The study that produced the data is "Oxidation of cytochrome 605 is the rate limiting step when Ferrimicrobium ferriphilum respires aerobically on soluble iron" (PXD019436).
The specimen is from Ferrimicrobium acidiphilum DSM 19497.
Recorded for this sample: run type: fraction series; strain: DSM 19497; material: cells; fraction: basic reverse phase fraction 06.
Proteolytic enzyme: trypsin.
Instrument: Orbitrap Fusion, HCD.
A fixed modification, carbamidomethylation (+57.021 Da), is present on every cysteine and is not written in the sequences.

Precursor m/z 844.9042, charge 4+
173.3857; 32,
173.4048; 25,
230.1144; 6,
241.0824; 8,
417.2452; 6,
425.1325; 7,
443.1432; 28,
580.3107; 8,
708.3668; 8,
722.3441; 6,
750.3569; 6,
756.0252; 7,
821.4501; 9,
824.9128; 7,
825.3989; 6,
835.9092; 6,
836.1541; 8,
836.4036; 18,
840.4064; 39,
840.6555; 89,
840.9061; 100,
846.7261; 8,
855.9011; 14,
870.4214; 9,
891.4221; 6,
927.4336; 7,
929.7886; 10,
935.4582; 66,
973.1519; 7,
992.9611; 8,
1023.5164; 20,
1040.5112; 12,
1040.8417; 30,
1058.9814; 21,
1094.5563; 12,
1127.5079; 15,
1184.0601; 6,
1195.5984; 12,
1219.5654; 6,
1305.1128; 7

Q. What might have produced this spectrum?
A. QESDLPVAVALHPDGHPDSTDTASDIQYAAQK (near certain)

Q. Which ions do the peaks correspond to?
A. 230.1144 (a2), 241.0824 (b2-NH3), 417.2452 (y4), 443.1432 (b4-NH3), 580.3107 (y5), 708.3668 (y6), 821.4501 (y7), 824.9128 (b16-H2O^2), 825.3989 (b16-NH3^2), 840.4064 (b8), 840.6555 (precursor-NH3^4), 840.9061 (precursor-NH3^4 M+1), 855.9011 (y16^2), 935.4582 (y27^3), 973.1519 (y28^3), 1023.5164 (y9), 1040.5112 (y30^3), 1040.8417 (y30^3 M+1), 1058.9814 (y20^2), 1094.5563 (y10), 1127.5079 (y21^2), 1184.0601 (y22^2), 1195.5984 (y11), 1219.5654 (y23^2)

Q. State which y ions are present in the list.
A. y4, y5, y6, y7, y9, y10, y11, y16, y20, y21, y22, y23, y27, y28 and y30.